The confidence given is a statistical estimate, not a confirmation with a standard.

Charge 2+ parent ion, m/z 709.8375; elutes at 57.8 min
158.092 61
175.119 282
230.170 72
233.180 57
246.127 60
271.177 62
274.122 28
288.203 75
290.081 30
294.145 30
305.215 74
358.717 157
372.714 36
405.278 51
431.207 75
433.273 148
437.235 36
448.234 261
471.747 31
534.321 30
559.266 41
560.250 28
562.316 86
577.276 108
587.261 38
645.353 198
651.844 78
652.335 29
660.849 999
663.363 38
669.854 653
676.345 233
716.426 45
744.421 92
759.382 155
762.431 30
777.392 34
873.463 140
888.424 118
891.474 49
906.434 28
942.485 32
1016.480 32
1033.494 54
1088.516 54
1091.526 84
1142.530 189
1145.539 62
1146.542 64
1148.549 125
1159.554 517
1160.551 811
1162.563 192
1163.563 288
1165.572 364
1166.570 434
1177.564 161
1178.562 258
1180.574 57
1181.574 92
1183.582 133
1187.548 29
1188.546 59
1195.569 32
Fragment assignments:
660.85: precursor-H3PO4++
175.12: y1+
448.23: y3+
676.35: y5+
645.35: b3-H3PO4+
759.38: y6-H3PO4+
433.27: b1+
873.46: b5-H3PO4+
888.42: y7-H3PO4+
577.28: y4+
744.42: b4-H3PO4+
562.32: b2+
288.20: y2+
431.21: y3-NH3+
305.22: whole tag
271.18: y2-NH3+
158.09: y1-NH3+
1033.49: b6-H3PO4+
405.28: a1+
559.27: y4-H2O+
534.32: a2+
560.25: y4-NH3+
Best hit: [TMTpro]-QET[Phospho]VEC[Carbamidomethyl]LR
Assignment confidence: almost certain, 99%
Monoisotopic mass: 1417.6597 Da
Cleavages seen: 7 of 7
Organism: Homo sapiens
Residues whose order the peaks leave open: none

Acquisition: Organism(s): Homo sapiens. Sample details: material: cortical organoids. Proteins were cut into peptides with trypsin. Fragment spectra were generated by HCD and measured on Orbitrap Fusion Lumos.